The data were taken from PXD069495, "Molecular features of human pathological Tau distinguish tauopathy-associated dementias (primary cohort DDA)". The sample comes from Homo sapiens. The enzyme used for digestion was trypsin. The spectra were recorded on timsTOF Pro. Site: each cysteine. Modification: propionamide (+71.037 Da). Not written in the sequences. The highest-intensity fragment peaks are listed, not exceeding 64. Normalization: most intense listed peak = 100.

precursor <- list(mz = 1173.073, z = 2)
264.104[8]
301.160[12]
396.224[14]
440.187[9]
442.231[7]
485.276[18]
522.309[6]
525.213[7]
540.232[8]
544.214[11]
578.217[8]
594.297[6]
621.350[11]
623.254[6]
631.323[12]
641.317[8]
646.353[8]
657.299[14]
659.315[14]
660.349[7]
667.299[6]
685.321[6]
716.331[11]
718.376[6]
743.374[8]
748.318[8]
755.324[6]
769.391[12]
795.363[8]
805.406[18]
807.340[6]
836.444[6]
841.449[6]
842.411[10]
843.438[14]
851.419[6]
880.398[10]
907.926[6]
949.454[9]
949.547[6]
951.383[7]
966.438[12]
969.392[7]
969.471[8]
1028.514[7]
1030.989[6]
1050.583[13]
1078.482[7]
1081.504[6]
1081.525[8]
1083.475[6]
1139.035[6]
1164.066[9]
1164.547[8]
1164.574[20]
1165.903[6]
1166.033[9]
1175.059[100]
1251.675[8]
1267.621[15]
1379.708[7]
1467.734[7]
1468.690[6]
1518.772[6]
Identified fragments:
ion	m/z
y5	621.350
y7	836.444
y8	949.547
y9	1050.583
y12	1379.708
b5	485.276
b6	659.315
b7	716.331
b9	966.438
y6-NH3	718.376
b4-H2O	396.224
b6-H2O	641.317
a6	631.323
prec-H2O++	1164.066
prec-NH3++	1164.547
int(NVLD)	442.231
prec-H2O++ M+1	1164.574
Ranking:
1) ALTQACGYSEAETLTNVLDFK (confidence 90%)
Molecular formula: C102H161N25O36S
Calculated monoisotopic mass: 2344.1257 Da
Matched intensity: 28%
Backbone bonds with an ion: 8 of 20
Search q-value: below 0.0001
Protein match: Disco-interacting protein 2 homolog A (DIP2A, Q14689)
Protein's organism: Homo sapiens
Order not fixed by the main ion series: A1-A5, Y8-S9, E10-E12, T15-N16, V17-K21